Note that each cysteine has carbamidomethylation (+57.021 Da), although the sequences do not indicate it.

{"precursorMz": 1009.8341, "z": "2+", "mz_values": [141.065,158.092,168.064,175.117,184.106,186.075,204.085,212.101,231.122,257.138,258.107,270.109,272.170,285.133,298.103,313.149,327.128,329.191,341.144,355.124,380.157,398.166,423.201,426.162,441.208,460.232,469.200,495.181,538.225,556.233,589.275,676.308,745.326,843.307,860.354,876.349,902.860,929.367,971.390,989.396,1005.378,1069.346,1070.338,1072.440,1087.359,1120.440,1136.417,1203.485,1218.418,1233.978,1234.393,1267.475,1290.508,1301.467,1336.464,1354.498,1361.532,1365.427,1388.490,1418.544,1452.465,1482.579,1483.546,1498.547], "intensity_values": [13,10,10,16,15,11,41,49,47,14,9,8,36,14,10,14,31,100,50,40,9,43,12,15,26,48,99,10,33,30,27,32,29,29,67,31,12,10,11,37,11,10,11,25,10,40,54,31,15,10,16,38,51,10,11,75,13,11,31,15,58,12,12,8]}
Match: AS[Phospho]AEGASMM[Oxidation]EDS[Phospho]SEMGPR
How sure: tentative
Close rivals: AS[Phospho]AEGASM[Oxidation]MEDS[Phospho]SEMGPR - doubtful
Ions assigned (best match):
- 175.12: y1+
- 272.17: y2+
- 329.19: y3+
- 460.23: y4+
- 589.28: y5+
- 676.31: y6+
- 843.31: y7+
- 1087.36: y9+
- 1234.39: y10+
- 1365.43: y11+
- 1452.47: y12+
- 158.09: y1-NH3+
- 745.33: y7-H3PO4+
- 860.35: y8-H3PO4+
- 989.40: y9-H3PO4+
- 1069.35: y9-H2O+
- 1070.34: y9-NH3+
- 495.18: y9-H3PO4++
- 1136.42: y10-H3PO4+
- 1267.48: y11-H3PO4+
- 1354.50: y12-H3PO4+
- 1388.49: y12-CH4SO+
- 1482.58: y14-H3PO4+
- 141.07: b2-H3PO4+
- 212.10: b3-H3PO4+
- 341.14: b4-H3PO4+
- 398.17: b5-H3PO4+
- 469.20: b6-H3PO4+
- 556.23: b7-H3PO4+
- 258.11: internal-AEG

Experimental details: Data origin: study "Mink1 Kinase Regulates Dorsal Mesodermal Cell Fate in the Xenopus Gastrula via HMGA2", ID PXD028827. Taxon: Xenopus tropicalis. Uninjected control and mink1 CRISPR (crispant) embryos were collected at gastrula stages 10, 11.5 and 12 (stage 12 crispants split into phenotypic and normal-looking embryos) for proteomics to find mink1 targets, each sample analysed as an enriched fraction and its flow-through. Experimental condition: material: whole embryo lysate, soluble fraction; genotype: mink1 crispant; treatment: Cas9 with mink1 sgRNA injection; time: stage 12. The measurements were made on LTQ Orbitrap Elite.